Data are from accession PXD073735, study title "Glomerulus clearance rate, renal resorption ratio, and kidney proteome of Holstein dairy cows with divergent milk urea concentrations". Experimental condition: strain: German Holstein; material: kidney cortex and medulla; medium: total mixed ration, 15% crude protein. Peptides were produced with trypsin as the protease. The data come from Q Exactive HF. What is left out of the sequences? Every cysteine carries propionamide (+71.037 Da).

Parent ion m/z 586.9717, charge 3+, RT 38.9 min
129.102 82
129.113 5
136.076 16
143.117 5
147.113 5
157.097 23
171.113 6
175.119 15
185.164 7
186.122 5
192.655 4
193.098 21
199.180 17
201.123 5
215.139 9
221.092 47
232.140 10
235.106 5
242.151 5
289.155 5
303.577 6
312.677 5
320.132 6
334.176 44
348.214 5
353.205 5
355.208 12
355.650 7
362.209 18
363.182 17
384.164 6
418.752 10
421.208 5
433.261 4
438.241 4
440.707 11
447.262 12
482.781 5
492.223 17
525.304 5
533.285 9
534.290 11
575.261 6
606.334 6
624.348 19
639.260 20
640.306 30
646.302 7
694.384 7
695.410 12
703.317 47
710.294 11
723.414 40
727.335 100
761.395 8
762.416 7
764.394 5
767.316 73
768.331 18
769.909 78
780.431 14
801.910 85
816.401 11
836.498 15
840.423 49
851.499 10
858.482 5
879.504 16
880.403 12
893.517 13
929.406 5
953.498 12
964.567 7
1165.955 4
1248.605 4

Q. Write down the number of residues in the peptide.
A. Length: 17 residues.

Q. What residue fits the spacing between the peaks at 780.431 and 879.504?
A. The peaks are 99.073 apart, matching valine (V) with residue mass 99.068.

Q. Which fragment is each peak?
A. 129.10 = a2 | 129.11 = immonium R | 157.10 = b2 | 175.12 = y1 | 232.14 = y2 | 242.15 = int. LGA | 320.13 = y5^2 | 355.21 = int. PTR | 355.65 = y6^2 | 363.18 = y3 | 384.16 = y7^2 | 440.71 = y8^2 | 492.22 = y4 | 525.30 = b11^2 | 575.26 = y5-CH4SO | 624.35 = int. PTRPAT | 639.26 = y5 | 646.30 = y6-CH4SO | 703.32 = y7-CH4SO | 710.29 = y6 | 762.42 = b8-H2O | 764.39 = b15^2 | 767.32 = y7 | 769.91 = y15-CH4SO^2 | 780.43 = b8 | 801.91 = y15^2 | 816.40 = y8-CH4SO | 879.50 = b9 | 880.40 = y8 | 1248.61 = y12

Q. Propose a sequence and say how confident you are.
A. GVPTRPATVLGAM[Oxidation]EMGR (0.99)
Another precursor seems to contribute: GYLISGSSYAR (2+), giving 221.09 = b2 | 334.18 = b3 | 447.26 = b4 | 534.29 = b5 | 640.31 = y6 | 727.34 = y7 | 840.42 = y8 | 953.50 = y9